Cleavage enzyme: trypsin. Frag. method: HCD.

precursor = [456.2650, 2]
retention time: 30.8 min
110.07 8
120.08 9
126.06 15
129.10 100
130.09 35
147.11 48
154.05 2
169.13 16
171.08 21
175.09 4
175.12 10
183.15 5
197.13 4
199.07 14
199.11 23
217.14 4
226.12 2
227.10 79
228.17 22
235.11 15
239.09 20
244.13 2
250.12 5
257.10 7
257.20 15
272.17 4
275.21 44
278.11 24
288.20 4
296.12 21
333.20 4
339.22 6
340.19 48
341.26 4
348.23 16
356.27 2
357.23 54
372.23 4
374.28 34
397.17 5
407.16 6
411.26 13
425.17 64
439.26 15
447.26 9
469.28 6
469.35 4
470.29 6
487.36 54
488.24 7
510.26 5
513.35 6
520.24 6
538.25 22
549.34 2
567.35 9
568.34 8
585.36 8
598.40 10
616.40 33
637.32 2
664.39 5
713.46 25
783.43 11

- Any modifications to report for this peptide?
  Yes. The peptide carries the following: cyclisation to pyroglutamate on the N-terminus.

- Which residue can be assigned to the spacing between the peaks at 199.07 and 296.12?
  Difference 97.05, in line with proline (P) (residue mass 97.05).

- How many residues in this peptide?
  Length: 8 residues.

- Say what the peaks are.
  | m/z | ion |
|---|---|
| 147.11 | y1 |
| 275.21 | y2 |
| 374.28 | y3 |
| 487.36 | y4 |
| 616.40 | y5 |
| 713.46 | y6 |
| 357.23 | y6 2+ |
| 199.07 | b2 |
| 296.12 | b3 |
| 425.17 | b4 |
| 538.25 | b5 |
| 637.32 | b6 |
| 129.10 | y1-H2O |
| 130.09 | y1-NH3 |
| 257.20 | y2-H2O |
| 356.27 | y3-H2O |
| 469.35 | y4-H2O |
| 598.40 | y5-H2O |
| 348.23 | y6-H2O 2+ |
| 278.11 | b3-H2O |
| 407.16 | b4-H2O |
| 520.24 | b5-H2O |
| 171.08 | a2 |
| 397.17 | a4 |
| 510.26 | a5 |
| 447.26 | prec-H2O 2+ |
| 199.11 | PE-CO internal |
| 227.10 | PE internal |
| 228.17 | VK internal |
| 340.19 | PEL internal |
| 341.26 | LVK internal |
| 439.26 | PELV internal |
| 567.35 | PELVK internal |

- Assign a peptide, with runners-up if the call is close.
  [-17.0265]-QSPELVKK
Match probability: 99%
Runners-up: none

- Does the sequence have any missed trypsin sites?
  No cut occurred after K7, so the count is 1.

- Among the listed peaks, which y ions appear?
  y1, y2, y3, y4, y5 and y6.

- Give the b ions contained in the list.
  b2, b3, b4, b5 and b6.